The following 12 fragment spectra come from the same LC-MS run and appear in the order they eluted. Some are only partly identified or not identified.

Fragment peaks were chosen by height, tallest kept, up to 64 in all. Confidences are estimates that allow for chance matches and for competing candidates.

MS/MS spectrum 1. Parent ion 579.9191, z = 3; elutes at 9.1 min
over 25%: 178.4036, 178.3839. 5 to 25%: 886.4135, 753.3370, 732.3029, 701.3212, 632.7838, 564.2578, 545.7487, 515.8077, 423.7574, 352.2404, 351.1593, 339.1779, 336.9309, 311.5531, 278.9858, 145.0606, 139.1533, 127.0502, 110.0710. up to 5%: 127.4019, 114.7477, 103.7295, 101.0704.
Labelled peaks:
101.0704,immonium Q
110.0710,immonium H
127.0502,b2-H2O
145.0606,b2
351.1593,y7++
545.7487,y11++
564.2578,y6
632.7838,y13++
701.3212,y7
886.4135,y9
Peptide candidates:
1) GSGSGQSSGFGQHESGSGK, highly likely
Bond coverage: 6 of 18

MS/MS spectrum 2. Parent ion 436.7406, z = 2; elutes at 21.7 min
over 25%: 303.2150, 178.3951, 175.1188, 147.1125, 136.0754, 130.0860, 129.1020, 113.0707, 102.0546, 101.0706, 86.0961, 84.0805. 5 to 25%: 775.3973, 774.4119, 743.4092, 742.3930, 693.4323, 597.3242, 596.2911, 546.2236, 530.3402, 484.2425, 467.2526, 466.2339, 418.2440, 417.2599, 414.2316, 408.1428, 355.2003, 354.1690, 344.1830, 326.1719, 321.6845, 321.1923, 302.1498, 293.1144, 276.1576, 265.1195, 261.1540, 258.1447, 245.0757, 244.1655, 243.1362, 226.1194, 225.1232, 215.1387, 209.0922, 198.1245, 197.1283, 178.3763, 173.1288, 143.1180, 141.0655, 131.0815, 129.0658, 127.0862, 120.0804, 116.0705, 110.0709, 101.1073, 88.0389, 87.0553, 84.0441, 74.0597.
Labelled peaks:
84.0441,immonium E-H2O
84.0805,immonium K-NH3
86.0961,immonium L/I
101.1073,immonium K
102.0546,a1
129.1020,y1-H2O
130.0860,y1-NH3
147.1125,y1
209.0922,b2-H2O
258.1447,y2-H2O
276.1576,y2
355.2003,b3
466.2339,b4-H2O
484.2425,b4
597.3242,b5
Peptide candidates:
1) EPKELEK, about even
2) PKEELEK, less likely
Different peptides fit this precursor.

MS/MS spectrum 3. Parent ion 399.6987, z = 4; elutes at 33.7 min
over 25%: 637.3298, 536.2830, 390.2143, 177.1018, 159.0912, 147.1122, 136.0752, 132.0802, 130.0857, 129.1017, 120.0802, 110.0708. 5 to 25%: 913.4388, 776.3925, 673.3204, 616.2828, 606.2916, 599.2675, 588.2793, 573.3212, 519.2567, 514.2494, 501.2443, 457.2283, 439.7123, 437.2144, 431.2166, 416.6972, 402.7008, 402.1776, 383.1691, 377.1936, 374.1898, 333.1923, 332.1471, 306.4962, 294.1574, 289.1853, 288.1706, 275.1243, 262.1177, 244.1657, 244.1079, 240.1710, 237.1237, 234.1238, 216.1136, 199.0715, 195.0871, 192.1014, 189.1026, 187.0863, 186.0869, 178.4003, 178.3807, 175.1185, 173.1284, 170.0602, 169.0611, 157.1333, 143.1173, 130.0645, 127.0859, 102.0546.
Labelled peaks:
102.0546,immonium E
110.0708,immonium H
120.0802,immonium F
129.1017,y1-H2O
130.0857,y1-NH3
147.1122,y1
159.0912,immonium W
177.1018,a1
186.0869,internal GQ
195.0871,internal HG
234.1238,a2
244.1079,b2-H2O
262.1177,b2
275.1243,internal HH
294.1574,internal GVH
332.1471,internal HHG
333.1923,y2
374.1898,internal VHH
390.2143,y3
402.1776,b7-NH3++
431.2166,internal GVHH
457.2283,y8++
501.2443,y4-H2O
519.2567,y4
588.2793,y5-H2O
606.2916,y5
776.3925,y7
913.4388,y8
Peptide candidates:
1) (cam)-FGQGVHHGLSEGWK, more likely than not

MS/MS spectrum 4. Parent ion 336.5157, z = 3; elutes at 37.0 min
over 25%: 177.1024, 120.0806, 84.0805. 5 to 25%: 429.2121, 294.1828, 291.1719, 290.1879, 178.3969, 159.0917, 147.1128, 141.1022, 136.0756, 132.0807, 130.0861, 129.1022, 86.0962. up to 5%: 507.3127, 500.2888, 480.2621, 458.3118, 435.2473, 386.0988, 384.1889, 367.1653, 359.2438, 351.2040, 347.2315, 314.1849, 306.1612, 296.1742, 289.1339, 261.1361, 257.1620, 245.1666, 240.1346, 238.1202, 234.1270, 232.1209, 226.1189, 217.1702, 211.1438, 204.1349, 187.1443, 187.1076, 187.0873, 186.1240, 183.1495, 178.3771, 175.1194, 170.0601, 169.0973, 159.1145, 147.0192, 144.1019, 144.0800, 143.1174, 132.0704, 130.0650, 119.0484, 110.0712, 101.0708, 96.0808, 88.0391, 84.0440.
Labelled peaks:
84.0805,immonium K-NH3
88.0391,immonium D
120.0806,immonium F
129.1022,y1-H2O
130.0861,y1-NH3
147.1128,y1
159.0917,immonium W
186.1240,b1
226.1189,b2-NH3
232.1209,y3-NH3++
294.1828,y2
296.1742,b3-H2O
314.1849,b3
429.2121,b4
480.2621,y3
Peptide candidates:
1) (cam)-KGADVWFK, more likely than not
2) K(cam)GADVWFK, less likely
Same sequence; the site is what is uncertain.

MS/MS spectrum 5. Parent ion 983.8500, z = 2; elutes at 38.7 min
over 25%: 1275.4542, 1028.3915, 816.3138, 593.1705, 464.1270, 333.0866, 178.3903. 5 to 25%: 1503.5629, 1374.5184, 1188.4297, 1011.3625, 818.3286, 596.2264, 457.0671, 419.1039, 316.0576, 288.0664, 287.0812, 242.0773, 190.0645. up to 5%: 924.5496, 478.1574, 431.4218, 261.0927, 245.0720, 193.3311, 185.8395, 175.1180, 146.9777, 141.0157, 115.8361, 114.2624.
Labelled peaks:
175.1180,y1
190.0645,a1
333.0866,b2
464.1270,b3
478.1574,y3-NH3
593.1705,b4
596.2264,y4
816.3138,y6
1011.3625,y8-NH3
1028.3915,y8
1188.4297,y9
1275.4542,y10
1374.5184,y11
1503.5629,y12
Peptide candidates:
1) (cam)-C(cam)DMEVSC(cam)PDGYTC(cam)C(cam)R, more likely than not
2) C(cam)D(cam)MEVSC(cam)PDGYTC(cam)C(cam)R, less likely
Same sequence; the site is what is uncertain.

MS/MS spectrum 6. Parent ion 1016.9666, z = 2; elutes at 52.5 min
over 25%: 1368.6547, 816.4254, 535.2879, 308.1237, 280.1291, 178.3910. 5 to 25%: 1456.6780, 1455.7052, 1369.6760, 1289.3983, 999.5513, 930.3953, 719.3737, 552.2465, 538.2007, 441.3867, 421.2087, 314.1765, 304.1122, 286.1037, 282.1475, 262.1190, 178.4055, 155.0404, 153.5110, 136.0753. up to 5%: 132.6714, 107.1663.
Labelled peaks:
136.0753,immonium Y
280.1291,a2
282.1475,internal PPS
308.1237,b2
421.2087,b3
535.2879,y4
552.2465,b4
719.3737,y6
816.4254,y7
930.3953,b7
Peptide candidates:
1) (cam)-SYLMTNYESAPPSPQYK, less likely

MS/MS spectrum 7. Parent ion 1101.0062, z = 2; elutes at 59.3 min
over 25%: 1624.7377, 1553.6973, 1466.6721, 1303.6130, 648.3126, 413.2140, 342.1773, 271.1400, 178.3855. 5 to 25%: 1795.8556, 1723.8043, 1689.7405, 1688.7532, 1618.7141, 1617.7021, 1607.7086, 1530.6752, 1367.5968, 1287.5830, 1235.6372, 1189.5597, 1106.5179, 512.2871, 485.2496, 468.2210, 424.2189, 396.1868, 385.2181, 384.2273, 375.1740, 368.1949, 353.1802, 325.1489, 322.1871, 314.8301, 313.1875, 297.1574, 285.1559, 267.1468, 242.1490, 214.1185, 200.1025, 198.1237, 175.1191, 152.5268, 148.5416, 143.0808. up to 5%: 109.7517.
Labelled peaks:
143.0808,b2
175.1191,y1
242.1490,internal AAV
271.1400,b3
313.1875,internal AAVA
322.1871,y2
325.1489,b4-NH3
342.1773,b4
385.2181,a5
396.1868,b5-NH3
413.2140,b5
468.2210,y3-NH3
485.2496,y3
512.2871,b6
648.3126,y4
1106.5179,y9
1189.5597,y10-CH4SO
1303.6130,y11-CH4SO
1367.5968,y11
1466.6721,y12-CH4SO
1530.6752,y12
1553.6973,y13-CH4SO
1617.7021,y13
1618.7141,y13 isotope
1624.7377,y14-CH4SO
1688.7532,y14
1723.8043,y15-CH4SO
Peptide candidates:
1) AAQAAVASYNM(ox)GSNSIYYFR via the M+1 peak, highly likely
Bond coverage: 13 of 19

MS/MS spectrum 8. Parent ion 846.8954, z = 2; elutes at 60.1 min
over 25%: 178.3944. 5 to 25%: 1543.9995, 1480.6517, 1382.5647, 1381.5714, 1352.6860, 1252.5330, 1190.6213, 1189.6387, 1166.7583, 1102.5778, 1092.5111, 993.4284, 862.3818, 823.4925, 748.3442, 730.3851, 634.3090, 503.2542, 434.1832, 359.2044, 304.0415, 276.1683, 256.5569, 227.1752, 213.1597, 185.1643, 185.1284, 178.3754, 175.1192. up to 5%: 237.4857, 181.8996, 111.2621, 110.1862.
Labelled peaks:
175.1192,y1
185.1643,a2
213.1597,b2
276.1683,y2
993.4284,y8
1092.5111,y9
1252.5330,y10
1381.5714,y11
1382.5647,y11 isotope
1480.6517,y12
Peptide candidates:
1) LVVEC(cam)VM(ox)NNVT(-h2o)C(cam)TR, more likely than not
2) LVVEC(cam)VM(ox)NNVTC(cam)T(-h2o)R, less likely
Same sequence; the site is what is uncertain.

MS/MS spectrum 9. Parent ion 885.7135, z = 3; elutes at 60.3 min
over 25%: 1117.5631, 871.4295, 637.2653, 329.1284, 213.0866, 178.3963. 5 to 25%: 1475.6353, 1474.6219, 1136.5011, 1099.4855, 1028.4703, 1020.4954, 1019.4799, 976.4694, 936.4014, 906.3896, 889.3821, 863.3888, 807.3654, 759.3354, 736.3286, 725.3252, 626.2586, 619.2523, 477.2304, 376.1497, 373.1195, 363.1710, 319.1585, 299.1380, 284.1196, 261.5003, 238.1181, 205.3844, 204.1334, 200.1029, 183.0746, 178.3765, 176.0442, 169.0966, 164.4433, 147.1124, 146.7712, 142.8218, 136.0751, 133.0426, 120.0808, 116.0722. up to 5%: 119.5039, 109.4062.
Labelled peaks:
120.0808,immonium F
133.0426,immonium C(cam)
136.0751,immonium Y
147.1124,y1
169.0966,b2-NH3
204.1334,y2
319.1585,y3
373.1195,internal C(cam)PD
376.1497,internal PDY
477.2304,y5
619.2523,y6-H2O
637.2653,y6
736.3286,y7
807.3654,y8
936.4014,y9
1099.4855,y10
1474.6219,y13
1475.6353,y13 isotope
Peptide candidates:
1) KGERDGDFIC(cam)PDYYEAVC(cam)GTDGK via the M+3 peak, highly likely
Bond coverage: 10 of 22

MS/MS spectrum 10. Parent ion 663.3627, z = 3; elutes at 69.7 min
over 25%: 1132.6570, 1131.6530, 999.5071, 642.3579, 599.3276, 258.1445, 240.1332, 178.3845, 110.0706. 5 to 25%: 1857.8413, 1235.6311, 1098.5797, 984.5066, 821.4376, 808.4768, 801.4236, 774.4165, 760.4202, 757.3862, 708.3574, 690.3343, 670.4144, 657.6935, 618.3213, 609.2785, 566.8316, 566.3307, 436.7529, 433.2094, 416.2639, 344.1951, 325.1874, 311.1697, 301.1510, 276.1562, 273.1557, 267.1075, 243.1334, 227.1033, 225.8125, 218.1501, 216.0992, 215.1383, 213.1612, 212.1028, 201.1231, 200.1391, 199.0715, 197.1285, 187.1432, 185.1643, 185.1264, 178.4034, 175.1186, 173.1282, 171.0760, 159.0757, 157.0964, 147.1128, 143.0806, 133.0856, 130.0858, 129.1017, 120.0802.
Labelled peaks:
110.0706,immonium H
175.1186,y1
199.0715,b2-NH3
216.0992,b2
273.1557,y4++
311.1697,b3-H2O
416.2639,y3
436.7529,b8-H2O++
618.3213,y10++
642.3579,y5
657.6935,prec-NH3+++
757.3862,y6
821.4376,y14-H2O++
999.5071,y8
1098.5797,y9
1235.6311,y10
Peptide candidates:
1) QSLLTPLHVEIDPEIQR, almost certain
Bond coverage: 9 of 16

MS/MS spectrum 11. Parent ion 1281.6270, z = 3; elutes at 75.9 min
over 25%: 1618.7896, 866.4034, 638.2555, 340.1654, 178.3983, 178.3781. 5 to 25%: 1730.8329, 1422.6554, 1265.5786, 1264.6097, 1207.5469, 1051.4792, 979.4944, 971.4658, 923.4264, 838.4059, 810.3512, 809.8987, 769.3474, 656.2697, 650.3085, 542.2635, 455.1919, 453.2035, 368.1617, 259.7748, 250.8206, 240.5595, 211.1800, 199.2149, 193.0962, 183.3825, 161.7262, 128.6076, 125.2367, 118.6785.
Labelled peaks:
193.0962,a1
340.1654,a2
368.1617,b2
453.2035,y10-H2O++
455.1919,b3
638.2555,b5-H2O
650.3085,y8
656.2697,b5
809.8987,y18++
810.3512,y9
838.4059,a7
866.4034,b7
923.4264,y10
979.4944,b8
1051.4792,y11
1264.6097,y14
1422.6554,y16
1618.7896,y18
Peptide candidates:
1) (cam)-YFSSNPIIPSQSAASSAIAFQPVGTGGVQLC(cam)GGGSTGSK, about even

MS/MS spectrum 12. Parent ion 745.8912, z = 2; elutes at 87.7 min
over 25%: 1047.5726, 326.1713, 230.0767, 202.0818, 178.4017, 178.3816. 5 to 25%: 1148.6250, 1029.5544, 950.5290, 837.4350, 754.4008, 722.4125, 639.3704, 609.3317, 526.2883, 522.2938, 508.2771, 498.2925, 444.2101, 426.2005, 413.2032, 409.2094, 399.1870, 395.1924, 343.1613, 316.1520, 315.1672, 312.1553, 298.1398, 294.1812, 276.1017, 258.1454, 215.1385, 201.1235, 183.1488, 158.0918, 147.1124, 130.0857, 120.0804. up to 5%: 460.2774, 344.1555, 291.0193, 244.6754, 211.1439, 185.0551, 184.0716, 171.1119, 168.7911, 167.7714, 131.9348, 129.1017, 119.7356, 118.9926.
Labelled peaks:
120.0804,immonium F
129.1017,y1-H2O
130.0857,y1-NH3
147.1124,y1
183.1488,internal PL-CO
201.1235,internal SL
202.0818,a2
211.1439,internal PL
215.1385,internal LT
230.0767,b2
294.1812,y2
298.1398,internal LDS-H2O
315.1672,a3
316.1520,internal LDS
326.1713,internal PLD
343.1613,b3
409.2094,y3
413.2032,internal PLDS
426.2005,b4-H2O
444.2101,b4
522.2938,y4
526.2883,internal PLDSL
639.3704,internal PLDSLI
722.4125,y6
837.4350,y7
950.5290,y8
1029.5544,y9-H2O
1047.5726,y9
1148.6250,y10
Peptide candidates:
1) (cam)-GDLTPLDSLIDFK, more likely than not
2) GD(cam)LTPLDSLIDFK, less likely
Same sequence; the site is what is uncertain.

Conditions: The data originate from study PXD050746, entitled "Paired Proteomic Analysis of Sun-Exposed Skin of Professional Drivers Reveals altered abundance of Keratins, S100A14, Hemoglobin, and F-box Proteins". The sample under study is from Homo sapiens. The sample: material: facial skin (microdermabrasion sample). Enzyme used for proteolysis: trypsin. Run on Orbitrap Fusion Lumos, fragmented with HCD.